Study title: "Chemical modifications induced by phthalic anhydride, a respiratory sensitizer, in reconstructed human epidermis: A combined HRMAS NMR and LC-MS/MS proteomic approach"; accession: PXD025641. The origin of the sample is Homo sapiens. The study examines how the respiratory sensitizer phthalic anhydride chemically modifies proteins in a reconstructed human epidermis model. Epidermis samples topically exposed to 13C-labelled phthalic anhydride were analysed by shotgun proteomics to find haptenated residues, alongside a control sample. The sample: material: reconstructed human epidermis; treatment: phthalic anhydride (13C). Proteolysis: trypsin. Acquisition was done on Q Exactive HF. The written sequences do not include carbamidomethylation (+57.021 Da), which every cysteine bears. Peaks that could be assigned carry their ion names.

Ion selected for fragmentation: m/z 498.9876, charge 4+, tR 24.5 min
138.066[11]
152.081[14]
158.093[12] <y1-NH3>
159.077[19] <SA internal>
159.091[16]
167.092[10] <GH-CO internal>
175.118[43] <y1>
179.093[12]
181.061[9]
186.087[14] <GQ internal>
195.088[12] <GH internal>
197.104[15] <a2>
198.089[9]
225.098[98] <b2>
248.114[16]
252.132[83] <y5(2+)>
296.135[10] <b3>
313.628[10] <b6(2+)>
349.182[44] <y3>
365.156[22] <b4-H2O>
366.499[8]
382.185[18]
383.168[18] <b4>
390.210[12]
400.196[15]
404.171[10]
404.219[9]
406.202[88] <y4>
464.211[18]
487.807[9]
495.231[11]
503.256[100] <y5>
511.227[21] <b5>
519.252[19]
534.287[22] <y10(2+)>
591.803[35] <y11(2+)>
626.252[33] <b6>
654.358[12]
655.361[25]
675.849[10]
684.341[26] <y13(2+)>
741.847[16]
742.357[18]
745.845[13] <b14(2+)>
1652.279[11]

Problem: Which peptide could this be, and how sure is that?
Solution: HSASQDGQDTIRGHPGSSR
P(correct): 99%
Not ruled out: n/a

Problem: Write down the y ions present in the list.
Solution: y1, y3, y4, y5, y10, y11 and y13.

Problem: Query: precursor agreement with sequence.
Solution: Using the theoretical m/z of 498.9862, one obtains an error of +2.8 ppm.

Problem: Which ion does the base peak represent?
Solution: m/z 503.256 represents y5, namely the last 5 residues (PGSSR), charge 1+.

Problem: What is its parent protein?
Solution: Filaggrin (FLG, P20930), residues 831 to 849.